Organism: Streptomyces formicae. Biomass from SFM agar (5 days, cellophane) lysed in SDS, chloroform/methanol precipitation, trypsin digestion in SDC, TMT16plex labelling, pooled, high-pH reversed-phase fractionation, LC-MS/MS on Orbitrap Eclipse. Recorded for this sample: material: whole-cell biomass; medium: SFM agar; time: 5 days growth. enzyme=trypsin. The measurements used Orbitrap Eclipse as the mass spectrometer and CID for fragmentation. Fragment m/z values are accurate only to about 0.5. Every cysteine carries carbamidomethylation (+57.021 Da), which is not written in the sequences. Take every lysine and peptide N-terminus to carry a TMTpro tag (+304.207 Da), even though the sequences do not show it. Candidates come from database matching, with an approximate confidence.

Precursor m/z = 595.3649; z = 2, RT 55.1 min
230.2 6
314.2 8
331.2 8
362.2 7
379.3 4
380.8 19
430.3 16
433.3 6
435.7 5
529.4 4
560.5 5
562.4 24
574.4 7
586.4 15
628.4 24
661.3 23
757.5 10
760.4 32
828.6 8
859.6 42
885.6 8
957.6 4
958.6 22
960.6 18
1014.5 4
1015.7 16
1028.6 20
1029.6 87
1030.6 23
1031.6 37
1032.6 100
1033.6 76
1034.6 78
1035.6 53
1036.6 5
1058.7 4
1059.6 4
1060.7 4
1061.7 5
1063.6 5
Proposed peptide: GAEVVVVGR
Assignment confidence: high, 99%
Other contenders: -
Modifications: only the fixed ones
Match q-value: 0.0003
Neutral mass: 1188.715 Da
Residues whose order the peaks leave open: none
Marked peaks:
230.2 6 n/a
314.2 8 y3-NH3
331.2 8 y3
362.2 7 b1
379.3 4 y7^2+
380.8 19 n/a
430.3 16 y4
433.3 6 b2
435.7 5 n/a
529.4 4 y5
560.5 5 n/a
562.4 24 b3
574.4 7 n/a
586.4 15 parent-H2O^2+
628.4 24 y6
661.3 23 b4
757.5 10 y7
760.4 32 b5
828.6 8 y8
859.6 42 b6
885.6 8 n/a
957.6 4 n/a
958.6 22 b7
960.6 18 n/a
1014.5 4 n/a
1015.7 16 b8
1028.6 20 n/a
1029.6 87 n/a
1030.6 23 n/a
1031.6 37 n/a
1032.6 100 n/a
1033.6 76 n/a
1034.6 78 n/a
1035.6 53 n/a
1036.6 5 n/a
1058.7 4 n/a
1059.6 4 n/a
1060.7 4 n/a
1061.7 5 n/a
1063.6 5 n/a